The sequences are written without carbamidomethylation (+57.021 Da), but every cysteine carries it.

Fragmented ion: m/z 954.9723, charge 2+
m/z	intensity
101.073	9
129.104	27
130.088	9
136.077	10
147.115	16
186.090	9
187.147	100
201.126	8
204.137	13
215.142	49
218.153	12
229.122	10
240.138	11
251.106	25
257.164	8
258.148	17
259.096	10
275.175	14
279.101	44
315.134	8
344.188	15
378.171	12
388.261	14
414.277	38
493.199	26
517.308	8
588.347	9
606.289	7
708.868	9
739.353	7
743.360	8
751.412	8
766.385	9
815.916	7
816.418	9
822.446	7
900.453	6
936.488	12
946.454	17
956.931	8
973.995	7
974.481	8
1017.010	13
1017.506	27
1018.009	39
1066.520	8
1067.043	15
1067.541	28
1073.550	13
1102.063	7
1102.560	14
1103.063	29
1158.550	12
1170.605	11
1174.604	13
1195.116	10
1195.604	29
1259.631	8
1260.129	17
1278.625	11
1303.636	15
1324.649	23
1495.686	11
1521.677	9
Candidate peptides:
1. DYVDIETHNAYAELQK (90%)
Monoisotopic mass: 1907.8901 Da; Precursor error: +20.9 ppm; Matched intensity: 39%; Cleavages seen: 14 of 15; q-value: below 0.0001; Measured neutral mass: 1907.930 Da
Interpreted peaks:
101.073	9	immonium Q
129.104	27	y1-H2O
130.088	9	y1-NH3
136.077	10	immonium Y
147.115	16	y1
186.090	9	unassigned
187.147	100	unassigned
201.126	8	unassigned
204.137	13	unassigned
215.142	49	unassigned
218.153	12	unassigned
229.122	10	unassigned
240.138	11	unassigned
251.106	25	a2
257.164	8	y2-H2O
258.148	17	y2-NH3
259.096	10	unassigned
275.175	14	y2
279.101	44	b2
315.134	8	unassigned
344.188	15	int. IET
378.171	12	b3
388.261	14	y3
414.277	38	unassigned
493.199	26	b4
517.308	8	y4
588.347	9	y5
606.289	7	b5
708.868	9	y12^2
739.353	7	unassigned
743.360	8	unassigned
751.412	8	y6
766.385	9	y13^2
815.916	7	y14^2
816.418	9	y14^2 isotope
822.446	7	y7
900.453	6	unassigned
936.488	12	y8
946.454	17	precursor-NH3^2
956.931	8	unassigned
973.995	7	unassigned
974.481	8	unassigned
1017.010	13	unassigned
1017.506	27	unassigned
1018.009	39	unassigned
1066.520	8	unassigned
1067.043	15	unassigned
1067.541	28	unassigned
1073.550	13	y9
1102.063	7	unassigned
1102.560	14	unassigned
1103.063	29	unassigned
1158.550	12	unassigned
1170.605	11	unassigned
1174.604	13	y10
1195.116	10	unassigned
1195.604	29	unassigned
1259.631	8	unassigned
1260.129	17	unassigned
1278.625	11	unassigned
1303.636	15	y11
1324.649	23	unassigned
1495.686	11	unassigned
1521.677	9	b13

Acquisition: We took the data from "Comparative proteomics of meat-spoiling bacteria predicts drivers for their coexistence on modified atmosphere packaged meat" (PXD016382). Recorded for this sample: material: bacterial cells; medium: meat simulation medium; time: exponential growth phase. The protease used was trypsin. Mass spectrometer: Q Exactive HF-X. Fragmentation method: HCD.